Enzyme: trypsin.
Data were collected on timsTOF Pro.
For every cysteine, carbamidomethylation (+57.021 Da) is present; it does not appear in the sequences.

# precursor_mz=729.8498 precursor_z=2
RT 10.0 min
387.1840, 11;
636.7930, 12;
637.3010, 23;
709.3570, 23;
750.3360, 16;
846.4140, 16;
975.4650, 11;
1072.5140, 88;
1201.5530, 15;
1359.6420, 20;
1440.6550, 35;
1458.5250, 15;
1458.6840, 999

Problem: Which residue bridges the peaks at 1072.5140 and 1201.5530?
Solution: The spacing of 129.0390 matches glutamate (E), whose residue mass is 129.0426.

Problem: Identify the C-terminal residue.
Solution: It is arginine (R).

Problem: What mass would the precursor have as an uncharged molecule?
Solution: M = (m/z − 1.00728) × 2 = 1457.685 Da.

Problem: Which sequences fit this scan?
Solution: VSAEPEHGSVQYR 99%

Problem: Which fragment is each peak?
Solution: {"387.1840": "b4", "636.7930": "y11^2", "709.3570": "y6", "750.3360": "b7", "846.4140": "y7", "975.4650": "y8", "1072.5140": "y9", "1201.5530": "y10", "1458.6840": "p"}